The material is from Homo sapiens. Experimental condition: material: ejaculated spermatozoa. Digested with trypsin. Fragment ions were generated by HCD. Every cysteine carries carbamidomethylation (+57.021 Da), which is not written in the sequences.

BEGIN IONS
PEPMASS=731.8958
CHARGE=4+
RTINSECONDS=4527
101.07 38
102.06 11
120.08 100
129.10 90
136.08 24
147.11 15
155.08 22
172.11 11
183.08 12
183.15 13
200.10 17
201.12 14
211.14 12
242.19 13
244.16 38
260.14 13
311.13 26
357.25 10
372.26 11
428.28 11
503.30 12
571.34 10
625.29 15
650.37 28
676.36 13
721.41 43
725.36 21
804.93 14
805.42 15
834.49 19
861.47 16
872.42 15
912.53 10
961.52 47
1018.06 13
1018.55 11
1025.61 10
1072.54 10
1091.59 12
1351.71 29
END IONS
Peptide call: QAQSNLTFLSILKEPYQELAFMKPK
Estimated confidence: confident
Mass error: +0.8 ppm
Share of listed intensity explained: 87%
Protein match: Dynein axonemal heavy chain 2 (DNAH2, Q9P225)
Identified fragments: immonium F = 120.08 | y1-H2O = 129.10 | y16++ = 961.52 | y6 = 721.41 | a1 = 101.07 | y2 = 244.16 | y11 = 1351.71 | y5 = 650.37 | b3-NH3 = 311.13 | immonium Y = 136.08 | b7-H2O = 725.36 | y7 = 834.49 | b2 = 200.10 | y14++ = 861.47 | y1 = 147.11 | b6-NH3 = 625.29 | y13++ 13C = 805.42 | b8-H2O = 872.42 | internal-LS = 201.12 | y13++ = 804.93 | y17++ = 1018.06 | y11++ = 676.36 | internal-MK = 260.14 | internal-LK = 242.19 | b2-NH3 = 183.08 | y9 = 1091.59 | y4 = 503.30 | a2 = 172.11 | immonium E = 102.06 | y3 = 372.26 | b10-H2O = 1072.54